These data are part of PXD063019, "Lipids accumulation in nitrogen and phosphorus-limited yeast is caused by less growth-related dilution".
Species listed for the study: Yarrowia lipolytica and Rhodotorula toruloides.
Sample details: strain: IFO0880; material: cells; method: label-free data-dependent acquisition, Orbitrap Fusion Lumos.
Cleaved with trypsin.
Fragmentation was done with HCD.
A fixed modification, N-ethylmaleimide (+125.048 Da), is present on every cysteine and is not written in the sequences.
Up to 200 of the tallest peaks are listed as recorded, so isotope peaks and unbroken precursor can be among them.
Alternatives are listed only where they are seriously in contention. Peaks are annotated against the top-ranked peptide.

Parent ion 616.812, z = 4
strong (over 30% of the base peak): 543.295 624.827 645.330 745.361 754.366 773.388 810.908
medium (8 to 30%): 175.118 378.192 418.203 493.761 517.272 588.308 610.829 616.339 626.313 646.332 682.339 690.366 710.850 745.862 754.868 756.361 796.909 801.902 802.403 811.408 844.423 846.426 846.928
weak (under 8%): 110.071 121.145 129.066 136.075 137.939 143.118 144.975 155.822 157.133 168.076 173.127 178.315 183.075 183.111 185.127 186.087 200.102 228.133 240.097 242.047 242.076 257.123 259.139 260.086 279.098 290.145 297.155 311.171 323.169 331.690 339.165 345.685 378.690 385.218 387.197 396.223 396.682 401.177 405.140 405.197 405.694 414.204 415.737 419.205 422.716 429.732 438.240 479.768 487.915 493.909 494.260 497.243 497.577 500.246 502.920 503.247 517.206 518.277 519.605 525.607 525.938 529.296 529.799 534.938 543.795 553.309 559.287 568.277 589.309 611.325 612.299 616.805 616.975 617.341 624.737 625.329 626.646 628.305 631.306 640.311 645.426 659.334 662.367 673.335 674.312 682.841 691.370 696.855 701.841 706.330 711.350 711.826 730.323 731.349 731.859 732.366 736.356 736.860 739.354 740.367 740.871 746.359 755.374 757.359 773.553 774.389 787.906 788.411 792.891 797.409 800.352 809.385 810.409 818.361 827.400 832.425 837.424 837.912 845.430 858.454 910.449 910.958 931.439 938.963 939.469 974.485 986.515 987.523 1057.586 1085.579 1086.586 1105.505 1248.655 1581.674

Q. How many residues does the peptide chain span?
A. 23 amino acid residues.

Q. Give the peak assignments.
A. 175.12: y1, 290.15: y2, 418.20: y3, 517.27: y4, 259.14: y4(2+), 588.31: y5, 645.33: y6, 323.17: y6(2+), 773.39: y7, 387.20: y7(2+), 844.42: y8, 422.72: y8(2+), 385.22: b3, 553.31: b5, 690.37: b6, 345.69: b6(2+), 858.45: b8, 429.73: b8(2+), 986.52: b9, 493.76: b9(2+), 1085.58: b10, 543.30: b10(2+), 1248.66: b11, 624.83: b11(2+), 682.34: b12(2+), 710.85: b13(2+), 754.37: b14(2+), 503.25: b14(3+), 810.91: b15(2+), 846.43: b16(2+), 910.45: b17(2+), 938.96: b18(2+), 626.31: b18(3+), 974.49: b19(2+), 401.18: y3-NH3, 500.25: y4-NH3, 628.31: y6-NH3, 756.36: y7-NH3, 378.19: y7-H2O(2+), 827.40: y8-NH3, 414.20: y8-NH3(2+), 731.35: y14-NH3(2+), 673.34: b6-NH3, 701.84: b13-H2O(2+), 745.36: b14-H2O(2+), 801.90: b15-H2O(2+), 837.42: b16-H2O(2+), 837.91: b16-NH3(2+), 662.37: a6, 1057.59: a10, 129.07: internal GA, 157.13: internal LA-CO, 185.13: internal LA, 186.09: internal QG, 200.10: internal AQ, 228.13: internal QV, 242.08: internal N(+0.98)GS-H2O, 257.12: internal AQG, 260.09: internal N(+0.98)GS, 279.10: internal YN(+0.98), 297.16: internal PAQ, 396.22: internal PAQV, 559.29: internal PAQVY, 674.31: internal PAQVYN(+0.98), 110.07: immonium H, 136.08: immonium Y, 419.21: y3 iso1, 494.26: b9(2+) iso1, 518.28: y4 iso1, 543.80: b10(2+) iso1, 589.31: y5 iso1, 625.33: b11(2+) iso1, 626.65: b18(3+) iso1, 646.33: y6 iso1, 682.84: b12(2+) iso1, 691.37: b6 iso1, 711.35: b13(2+) iso1, 745.86: b14-H2O(2+) iso1, 746.36: b14-H2O(2+) iso2, 754.87: b14(2+) iso1, 755.37: b14(2+) iso2, 757.36: y7-NH3 iso1, 774.39: y7 iso1, 802.40: b15-H2O(2+) iso1, 811.41: b15(2+) iso1, 845.43: y8 iso1, 846.93: b16(2+) iso1, 910.96: b17(2+) iso1, 939.47: b18(2+) iso1, 987.52: b9 iso1, 1086.59: b10 iso1

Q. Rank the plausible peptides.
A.
1) LDRPAHPAQVYN(+0.98)GSLAQGAVQDR (0.99)

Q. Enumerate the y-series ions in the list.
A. y1, y2, y3, y4, y5, y6, y7 and y8.

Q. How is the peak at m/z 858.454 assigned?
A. m/z 858.454 is due to b8, that is, the first 8 residues (LDRPAHPA), charge 1+.